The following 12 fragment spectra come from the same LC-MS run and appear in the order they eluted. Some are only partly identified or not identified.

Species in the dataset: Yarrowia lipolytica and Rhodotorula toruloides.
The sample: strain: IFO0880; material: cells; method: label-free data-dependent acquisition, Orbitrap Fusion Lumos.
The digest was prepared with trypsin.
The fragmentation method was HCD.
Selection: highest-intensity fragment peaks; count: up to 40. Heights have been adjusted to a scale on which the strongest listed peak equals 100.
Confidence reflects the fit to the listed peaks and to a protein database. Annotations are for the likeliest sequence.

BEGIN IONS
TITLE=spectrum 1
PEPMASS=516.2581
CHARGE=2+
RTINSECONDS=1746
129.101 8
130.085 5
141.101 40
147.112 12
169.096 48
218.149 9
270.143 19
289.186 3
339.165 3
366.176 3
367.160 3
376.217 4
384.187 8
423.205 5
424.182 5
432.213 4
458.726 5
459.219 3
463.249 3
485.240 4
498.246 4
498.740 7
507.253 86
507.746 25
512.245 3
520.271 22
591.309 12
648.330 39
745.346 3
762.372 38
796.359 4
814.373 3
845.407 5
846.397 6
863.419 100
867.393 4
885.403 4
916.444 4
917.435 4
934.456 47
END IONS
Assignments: 129.10: y1-H2O+, 130.09: y1-NH3+, 141.10: a2+, 147.11: y1+, 169.10: b2+, 218.15: y2+, 270.14: b3+, 289.19: y3+, 366.18: b4-H2O+, 367.16: b4-NH3+, 376.22: y4+, 384.19: b4+, 424.18: b5-NH3+, 432.21: y10++, 458.73: y11-H2O++, 459.22: y11-NH3++, 463.25: y5+, 507.25: prec-H2O++, 507.75: prec-NH3++, 512.25: b6+, 520.27: y6+, 591.31: y7+, 648.33: y8+, 745.35: y9-NH3+, 762.37: y9+, 796.36: b10-H2O+, 814.37: b10+, 845.41: y10-H2O+, 846.40: y10-NH3+, 863.42: y10+, 867.39: b11-H2O+, 885.40: b11+, 916.44: y11-H2O+, 917.44: y11-NH3+, 934.46: y11+
Possible identities:
1. PATNGAGSSAAK 0.99
Share of listed intensity explained: 96%

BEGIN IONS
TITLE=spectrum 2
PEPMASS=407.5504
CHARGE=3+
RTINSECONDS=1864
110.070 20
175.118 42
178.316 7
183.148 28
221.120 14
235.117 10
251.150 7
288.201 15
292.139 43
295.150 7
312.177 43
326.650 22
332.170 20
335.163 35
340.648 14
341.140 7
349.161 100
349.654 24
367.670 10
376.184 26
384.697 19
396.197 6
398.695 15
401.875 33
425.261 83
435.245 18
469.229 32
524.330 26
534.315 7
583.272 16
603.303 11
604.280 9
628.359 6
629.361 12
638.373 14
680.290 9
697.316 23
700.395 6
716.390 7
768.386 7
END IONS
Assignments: 110.07: imm(H), 175.12: y1+, 295.15: y2-NH3+, 312.18: y2+, 401.88: prec-NH3+++, 425.26: y3+, 524.33: y4+, 583.27: b6+, 638.37: y5+, 680.29: b7-NH3+, 697.32: b7+
Possible identities:
1. N(-17.03)GDLISNVLHR 0.60

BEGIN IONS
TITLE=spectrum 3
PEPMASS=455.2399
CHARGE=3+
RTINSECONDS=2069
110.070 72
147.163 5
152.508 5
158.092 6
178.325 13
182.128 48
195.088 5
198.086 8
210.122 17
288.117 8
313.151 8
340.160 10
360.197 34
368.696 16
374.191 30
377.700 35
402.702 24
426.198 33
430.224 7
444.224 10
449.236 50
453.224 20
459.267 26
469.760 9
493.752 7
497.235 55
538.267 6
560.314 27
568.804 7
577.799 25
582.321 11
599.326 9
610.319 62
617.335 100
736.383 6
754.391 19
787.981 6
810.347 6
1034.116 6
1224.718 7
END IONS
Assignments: 110.07: imm(H), 158.09: y1-NH3+, 195.09: internal HG, 210.12: b2-H2O+, 360.20: y4+, 368.70: y8-H2O++, 374.19: b7++, 377.70: y8++, 402.70: b8++, 426.20: b4+, 444.22: b9-H2O++, 449.24: prec-H2O+++, 453.22: b9++, 459.27: y5+, 469.76: y10++, 493.75: b10-H2O++, 497.24: b5+, 560.31: y6+, 582.32: a6+, 599.33: y7-H2O+, 610.32: b6+, 617.34: y7+, 736.38: y8-H2O+, 754.39: y8+
Possible identities:
1. QVT(-18.01)DALHGTVAGGR 0.30
2. QVTD(-18.01)ALHGTVAGGR 0.25

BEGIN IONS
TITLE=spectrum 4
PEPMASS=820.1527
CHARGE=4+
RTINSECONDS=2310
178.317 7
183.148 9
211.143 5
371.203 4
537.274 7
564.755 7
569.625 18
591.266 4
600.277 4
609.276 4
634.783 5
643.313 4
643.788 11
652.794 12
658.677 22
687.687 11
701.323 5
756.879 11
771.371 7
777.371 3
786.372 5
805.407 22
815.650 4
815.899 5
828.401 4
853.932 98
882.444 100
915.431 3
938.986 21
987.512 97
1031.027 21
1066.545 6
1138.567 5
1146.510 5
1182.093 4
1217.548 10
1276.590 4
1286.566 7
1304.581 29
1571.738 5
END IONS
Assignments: 183.15: internal PI-CO, 211.14: internal PI, 371.20: b3+, 537.27: y16+++, 564.76: b12-H2O++, 569.63: y17+++, 600.28: b13-H2O++, 609.28: b13++, 643.31: b6+, 643.79: b14-H2O++, 652.79: b14++, 658.68: y20+++, 687.69: y21+++, 701.32: b15++, 756.88: y15++, 771.37: b7+, 777.37: b17-H2O++, 786.37: b17++, 805.41: y16++, 815.65: prec-H2O++++, 815.90: prec-NH3++++, 828.40: b8+, 853.93: y17++, 882.44: y18++, 915.43: b9+, 938.99: y19++, 987.51: y20++, 1031.03: y21++, 1066.55: y22++, 1138.57: y24++, 1146.51: b12+, 1182.09: y25++, 1217.55: b13+, 1276.59: a14+, 1286.57: b14-H2O+, 1304.58: b14+, 1571.74: b17+
Possible identities:
1. VRN(+0.98)GSQQGSSGSASPIGPPPGRPYPSSGPPSASR 0.85
Share of listed intensity explained: 98%

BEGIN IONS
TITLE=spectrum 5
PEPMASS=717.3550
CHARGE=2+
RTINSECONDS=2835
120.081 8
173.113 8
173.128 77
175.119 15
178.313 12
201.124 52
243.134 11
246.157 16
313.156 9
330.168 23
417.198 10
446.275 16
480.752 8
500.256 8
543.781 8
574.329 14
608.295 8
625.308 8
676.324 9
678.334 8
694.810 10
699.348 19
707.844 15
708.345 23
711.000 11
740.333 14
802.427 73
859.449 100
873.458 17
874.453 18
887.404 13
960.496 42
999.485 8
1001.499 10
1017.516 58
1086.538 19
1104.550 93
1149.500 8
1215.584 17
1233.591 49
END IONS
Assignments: 173.13: a2+, 175.12: y1+, 201.12: b2+, 243.13: internal LE, 246.16: y2+, 330.17: b3+, 417.20: b4+, 446.28: y4+, 480.75: y9++, 500.26: y10-H2O++, 574.33: y5+, 608.30: y12-H2O++, 802.43: y7+, 859.45: y8+, 960.50: y9+, 1017.52: y10+, 1086.54: y11-H2O+, 1104.55: y11+, 1215.58: y12-H2O+, 1233.59: y12+
Possible identities:
1. SLESGTGPMQSLAR 0.99
Share of listed intensity explained: 75%

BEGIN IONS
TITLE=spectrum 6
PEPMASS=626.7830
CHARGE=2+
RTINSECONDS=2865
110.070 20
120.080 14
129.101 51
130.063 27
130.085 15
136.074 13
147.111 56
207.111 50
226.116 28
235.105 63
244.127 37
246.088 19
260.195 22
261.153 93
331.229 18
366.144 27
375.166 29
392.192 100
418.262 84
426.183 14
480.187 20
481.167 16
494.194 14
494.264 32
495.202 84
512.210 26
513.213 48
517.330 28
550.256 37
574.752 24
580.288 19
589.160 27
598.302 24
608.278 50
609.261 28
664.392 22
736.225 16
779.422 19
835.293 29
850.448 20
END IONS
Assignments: 110.07: imm(H), 120.08: imm(F), 129.10: y1-H2O+, 130.09: y1-NH3+, 147.11: y1+, 260.20: y2+, 331.23: y3+, 418.26: y4+, 494.26: y9++, 517.33: y5+, 589.16: b5+, 664.39: y6+, 736.23: b6+, 779.42: y7+, 835.29: b7+, 850.45: y8+
Possible identities:
1. NC(+47.98)HADFVSALK 0.90
Share of listed intensity explained: 35%

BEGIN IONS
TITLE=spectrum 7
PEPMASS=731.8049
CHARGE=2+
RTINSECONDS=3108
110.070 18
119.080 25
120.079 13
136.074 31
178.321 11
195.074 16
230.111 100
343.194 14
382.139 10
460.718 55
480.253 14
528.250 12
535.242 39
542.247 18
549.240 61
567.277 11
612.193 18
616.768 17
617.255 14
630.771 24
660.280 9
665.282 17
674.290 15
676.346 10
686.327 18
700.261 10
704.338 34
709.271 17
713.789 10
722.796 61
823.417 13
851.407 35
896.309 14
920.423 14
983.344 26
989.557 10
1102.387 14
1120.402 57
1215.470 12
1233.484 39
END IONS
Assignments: 110.07: imm(H), 120.08: imm(F), 136.07: imm(Y), 230.11: b2+, 343.19: b3+, 480.25: b4+, 567.28: b5+, 612.19: y4+, 665.28: b10++, 676.35: a6+, 686.33: b6-H2O+, 704.34: b6+, 722.80: prec-H2O++, 823.42: a7+, 851.41: b7+, 896.31: y6+, 983.34: y7+, 1102.39: y8-H2O+, 1120.40: y8+, 1215.47: y9-H2O+, 1233.48: y9+
Possible identities:
1. TQIHSHFC(+125.05)YSD 0.99
Share of listed intensity explained: 59%

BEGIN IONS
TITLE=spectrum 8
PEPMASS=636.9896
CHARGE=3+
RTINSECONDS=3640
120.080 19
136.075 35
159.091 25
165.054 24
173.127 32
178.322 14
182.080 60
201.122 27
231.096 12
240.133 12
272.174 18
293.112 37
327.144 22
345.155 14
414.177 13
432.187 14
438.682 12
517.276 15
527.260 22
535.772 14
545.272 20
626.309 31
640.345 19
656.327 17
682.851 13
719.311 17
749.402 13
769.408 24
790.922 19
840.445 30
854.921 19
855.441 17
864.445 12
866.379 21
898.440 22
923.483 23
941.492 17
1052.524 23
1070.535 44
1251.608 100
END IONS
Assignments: 136.08: imm(Y), 159.09: imm(W), 173.13: a2+, 182.08: y1+, 201.12: b2+, 231.10: internal TE, 240.13: b3-H2O+, 293.11: y2-H2O+, 327.14: internal GTW-H2O, 345.16: internal GTW, 432.19: internal SGTW, 517.28: a5+, 527.26: b5-H2O+, 545.27: b5+, 626.31: y12++, 640.35: b6-H2O+, 682.85: y13++, 749.40: b15++, 790.92: b16-H2O++, 854.92: y16++, 855.44: b17-H2O++, 864.45: b17++, 898.44: y17++, 1251.61: y12+
Possible identities:
1. LSGTWIPAAHAHALATEY 0.90
Share of listed intensity explained: 65%

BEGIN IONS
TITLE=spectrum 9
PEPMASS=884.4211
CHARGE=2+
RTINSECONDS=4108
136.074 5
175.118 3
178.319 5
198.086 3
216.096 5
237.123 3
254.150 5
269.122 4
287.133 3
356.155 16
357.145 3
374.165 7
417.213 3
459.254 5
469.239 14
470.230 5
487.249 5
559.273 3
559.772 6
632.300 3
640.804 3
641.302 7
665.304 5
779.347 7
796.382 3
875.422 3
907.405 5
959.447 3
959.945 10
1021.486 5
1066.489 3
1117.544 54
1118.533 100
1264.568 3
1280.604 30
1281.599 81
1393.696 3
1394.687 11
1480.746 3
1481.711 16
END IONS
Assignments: 136.07: imm(Y), 175.12: y1+, 198.09: internal SQ-H2O, 216.10: internal SQ, 269.12: b3-H2O+, 287.13: b3+, 356.16: b4-H2O+, 357.15: b4-NH3+, 374.17: b4+, 459.25: a5+, 469.24: b5-H2O+, 470.23: b5-NH3+, 487.25: b5+, 559.77: y8++, 632.30: b6-H2O+, 641.30: y9++, 665.30: y4+, 779.35: y5+, 796.38: y12-H2O++, 875.42: prec-H2O++, 1021.49: y7+, 1118.53: y8+, 1264.57: y9-NH3+, 1281.60: y9+, 1394.69: y10+, 1481.71: y11+
Possible identities:
1. ASQSIYPLQ(+0.98)NC(+125.05)YVR 0.65
2. ASQSIYPLQN(+0.98)C(+125.05)YVR 0.05

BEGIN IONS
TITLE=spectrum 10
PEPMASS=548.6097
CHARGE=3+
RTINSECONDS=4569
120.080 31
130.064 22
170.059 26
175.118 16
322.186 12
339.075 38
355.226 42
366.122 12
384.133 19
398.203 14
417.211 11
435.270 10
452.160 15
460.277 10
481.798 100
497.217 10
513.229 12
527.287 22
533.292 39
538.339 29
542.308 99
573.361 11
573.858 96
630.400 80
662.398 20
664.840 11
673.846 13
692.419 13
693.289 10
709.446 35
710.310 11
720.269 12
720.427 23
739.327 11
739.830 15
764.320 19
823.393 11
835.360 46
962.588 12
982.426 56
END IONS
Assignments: 120.08: imm(F), 175.12: y1+, 322.19: y2+, 435.27: y3+, 662.40: y5+, 664.84: y11-H2O++, 673.85: y11++, 693.29: b6+, 764.32: b7+, 835.36: b8+, 982.43: b9+
Possible identities:
1. (-18.01)-ESVEEHAAFLNLFR 0.65

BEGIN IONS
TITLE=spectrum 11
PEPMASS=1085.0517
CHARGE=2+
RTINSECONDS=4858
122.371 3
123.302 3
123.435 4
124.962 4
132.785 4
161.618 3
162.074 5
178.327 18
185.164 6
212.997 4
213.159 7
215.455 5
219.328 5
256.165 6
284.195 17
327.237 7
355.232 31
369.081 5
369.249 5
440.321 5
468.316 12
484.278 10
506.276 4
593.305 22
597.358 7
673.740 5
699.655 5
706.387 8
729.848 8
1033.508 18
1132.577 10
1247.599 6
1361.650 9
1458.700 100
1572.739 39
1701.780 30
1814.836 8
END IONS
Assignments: 185.16: a2+, 213.16: b2+, 256.17: internal IAA, 284.20: b3+, 327.24: a4+, 355.23: b4+, 369.25: internal IAAI, 440.32: a5+, 468.32: b5+, 593.31: y5+, 597.36: b6+, 706.39: y6+, 729.85: y12++, 1033.51: y8+, 1132.58: y9+, 1247.60: y10+, 1361.65: y11+, 1458.70: y12+, 1572.74: y13+, 1701.78: y14+
Possible identities:
1. VIAAIENPNDVC(+125.05)VISARPY 0.99
Share of listed intensity explained: 79%; From protein: Small ribosomal subunit protein uS2 (FGENESH: predicted gene_3.346, A0A061AVR2); Location: 66-84; Species: Rhodotorula toruloides

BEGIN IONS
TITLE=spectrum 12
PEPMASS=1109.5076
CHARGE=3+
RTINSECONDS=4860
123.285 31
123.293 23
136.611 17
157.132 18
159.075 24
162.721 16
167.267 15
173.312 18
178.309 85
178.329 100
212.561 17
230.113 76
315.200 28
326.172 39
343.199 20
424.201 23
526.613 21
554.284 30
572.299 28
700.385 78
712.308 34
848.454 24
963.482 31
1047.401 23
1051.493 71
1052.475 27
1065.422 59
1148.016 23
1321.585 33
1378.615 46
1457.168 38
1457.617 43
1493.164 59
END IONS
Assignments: 159.08: b2+, 230.11: b3+, 343.20: b4+, 554.28: b7-H2O+, 572.30: b7+, 712.31: y5+, 1051.49: y8+, 1321.59: y23++, 1457.17: y26++
Possible identities:
1. SAAIASALEDANSMQTDVESGVQPLEAC(+125.05)HEK 0.90
Share of listed intensity explained: 29%